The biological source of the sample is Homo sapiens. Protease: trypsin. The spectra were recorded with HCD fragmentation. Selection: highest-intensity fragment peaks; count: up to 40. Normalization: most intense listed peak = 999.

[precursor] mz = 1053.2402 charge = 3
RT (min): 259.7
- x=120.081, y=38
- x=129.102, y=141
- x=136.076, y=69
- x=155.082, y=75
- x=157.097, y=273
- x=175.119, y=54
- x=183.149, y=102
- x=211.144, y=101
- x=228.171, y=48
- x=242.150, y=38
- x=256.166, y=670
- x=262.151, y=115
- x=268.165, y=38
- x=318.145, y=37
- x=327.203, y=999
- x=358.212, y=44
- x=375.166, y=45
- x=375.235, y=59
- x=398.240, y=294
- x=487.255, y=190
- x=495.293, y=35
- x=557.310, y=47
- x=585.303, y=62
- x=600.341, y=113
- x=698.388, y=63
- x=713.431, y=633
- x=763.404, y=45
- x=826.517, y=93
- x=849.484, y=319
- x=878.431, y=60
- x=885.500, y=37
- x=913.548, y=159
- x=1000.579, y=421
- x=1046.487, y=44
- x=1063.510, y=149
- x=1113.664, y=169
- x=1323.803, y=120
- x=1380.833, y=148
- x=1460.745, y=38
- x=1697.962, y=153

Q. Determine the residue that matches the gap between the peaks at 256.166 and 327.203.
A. The spacing comes out at 71.037. That corresponds to alanine (A), residue mass 71.037.

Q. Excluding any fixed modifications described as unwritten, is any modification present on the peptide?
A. Yes, the peptide carries carbamylation on the N-terminus.

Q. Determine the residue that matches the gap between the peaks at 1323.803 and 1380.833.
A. The spacing comes out at 57.030. That corresponds to glycine (G), residue mass 57.021.

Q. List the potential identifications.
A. [Carbamyl]-LVAAPLFELYDNAPGYGPIISSLPQLLSR
How sure: confident
Not ruled out: nothing close

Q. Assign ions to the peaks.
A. 120.081 [imm. F], 129.102 [a1], 136.076 [imm. Y], 155.082 [internal PG], 157.097 [b1], 175.119 [y1], 183.149 [internal PL-CO], 211.144 [internal PL], 228.171 [a2], 242.150 [internal QL], 256.166 [b2], 262.151 [y2], 268.165 [internal GPI], 318.145 [internal PGY], 327.203 [b3], 358.212 [y3-NH3], 375.166 [internal PGYG], 375.235 [y3], 398.240 [b4], 487.255 [internal PLFE], 495.293 [b5], 585.303 [internal PGYGPI], 600.341 [internal PLFEL], 713.431 [y6], 763.404 [internal PLFELY], 826.517 [y7], 849.484 [y16(2+)], 913.548 [y8], 1000.579 [y9], 1113.664 [y10], 1323.803 [y12], 1380.833 [y13], 1460.745 [b13], 1697.962 [y16]

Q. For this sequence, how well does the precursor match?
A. m/z (calc) = 1053.2359; error = +4.1 ppm.

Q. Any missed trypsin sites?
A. No site was missed.

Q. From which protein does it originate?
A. Cleavage and polyadenylation specificity factor subunit 5 (NUDT21, O43809), residues 193 to 221.

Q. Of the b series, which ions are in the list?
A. b1, b2, b3, b4, b5 and b13.